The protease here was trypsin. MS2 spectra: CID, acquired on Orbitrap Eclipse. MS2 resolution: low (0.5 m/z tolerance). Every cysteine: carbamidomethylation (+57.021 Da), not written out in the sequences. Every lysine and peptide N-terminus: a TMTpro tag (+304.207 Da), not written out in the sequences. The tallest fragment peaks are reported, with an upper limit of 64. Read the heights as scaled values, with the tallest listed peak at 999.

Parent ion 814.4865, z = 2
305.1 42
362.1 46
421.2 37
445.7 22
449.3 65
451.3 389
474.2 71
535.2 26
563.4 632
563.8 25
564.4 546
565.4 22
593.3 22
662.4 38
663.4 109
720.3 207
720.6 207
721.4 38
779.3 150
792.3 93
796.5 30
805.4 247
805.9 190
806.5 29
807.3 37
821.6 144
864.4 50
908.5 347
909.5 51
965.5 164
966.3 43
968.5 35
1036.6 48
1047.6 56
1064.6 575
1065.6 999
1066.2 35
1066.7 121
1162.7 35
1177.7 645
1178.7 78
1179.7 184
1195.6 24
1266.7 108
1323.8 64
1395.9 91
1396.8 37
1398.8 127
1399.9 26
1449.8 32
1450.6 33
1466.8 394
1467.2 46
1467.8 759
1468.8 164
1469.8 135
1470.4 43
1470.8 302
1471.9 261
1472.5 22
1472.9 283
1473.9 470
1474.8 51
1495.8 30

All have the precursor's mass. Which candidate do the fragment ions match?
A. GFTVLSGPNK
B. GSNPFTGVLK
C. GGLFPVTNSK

B. The number of matched b and y ions is 9 for A, 17 for B and 4 for C.

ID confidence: 0.99
Matched peaks:
y7 1065.6
b9 1177.7
b3 563.4
b8 1064.6
y1 451.3
b6 908.5
p-H2O^2 805.4
y4 720.6
y8 1179.7
b7 965.5
a5 779.3
y5 821.6
y3 663.4
y9 1266.7
b9 13C 1178.7
b2 449.3
b6 13C 909.5
a8 1036.6
b1 362.1
b5 807.3
a2 421.2
y6 968.5
y8-NH3 1162.7
a3 535.2